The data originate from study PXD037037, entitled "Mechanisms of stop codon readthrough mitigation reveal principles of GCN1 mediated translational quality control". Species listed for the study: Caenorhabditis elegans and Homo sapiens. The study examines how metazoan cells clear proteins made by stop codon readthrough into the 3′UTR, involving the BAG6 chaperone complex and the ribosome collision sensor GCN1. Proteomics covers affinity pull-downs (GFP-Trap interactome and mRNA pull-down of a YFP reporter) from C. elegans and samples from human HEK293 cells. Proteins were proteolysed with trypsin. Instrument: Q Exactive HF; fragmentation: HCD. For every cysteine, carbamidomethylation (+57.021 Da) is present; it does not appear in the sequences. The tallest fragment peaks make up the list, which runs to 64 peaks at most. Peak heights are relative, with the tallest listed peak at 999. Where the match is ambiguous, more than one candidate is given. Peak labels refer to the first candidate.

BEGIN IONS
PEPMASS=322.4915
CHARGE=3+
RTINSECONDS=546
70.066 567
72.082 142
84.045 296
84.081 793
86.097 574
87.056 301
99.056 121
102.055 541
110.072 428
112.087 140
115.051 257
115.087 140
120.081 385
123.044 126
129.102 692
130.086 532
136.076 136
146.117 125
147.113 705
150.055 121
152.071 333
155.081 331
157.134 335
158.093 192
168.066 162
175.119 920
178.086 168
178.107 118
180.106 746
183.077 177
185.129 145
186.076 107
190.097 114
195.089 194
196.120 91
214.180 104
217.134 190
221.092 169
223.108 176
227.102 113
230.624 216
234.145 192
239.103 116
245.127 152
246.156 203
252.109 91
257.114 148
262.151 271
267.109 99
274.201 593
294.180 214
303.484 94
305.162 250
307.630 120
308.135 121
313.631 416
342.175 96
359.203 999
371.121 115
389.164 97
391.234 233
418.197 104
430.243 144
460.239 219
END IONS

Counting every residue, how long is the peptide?
Peptide length = 9 residues.

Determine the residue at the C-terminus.
K, that is, lysine.

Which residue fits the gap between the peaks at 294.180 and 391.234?
The interval measures 97.054 and matches proline (P), residue mass 97.053.

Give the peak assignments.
{"y1": 147.113, "y2": 294.180, "y3": 391.234, "y3^2+": 196.120, "y8^3+": 303.484, "b2": 115.051, "y1-18": 129.102, "y1-17": 130.086, "a2": 87.056, "internal GGH": 252.109, "immonium P": 70.066, "immonium E-18": 84.045, "immonium K-17": 84.081, "immonium E": 102.055, "immonium H": 110.072, "immonium F": 120.081}

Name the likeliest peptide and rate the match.
GGGHHEPFK
Confidence in the match: 98%
Other candidates: none close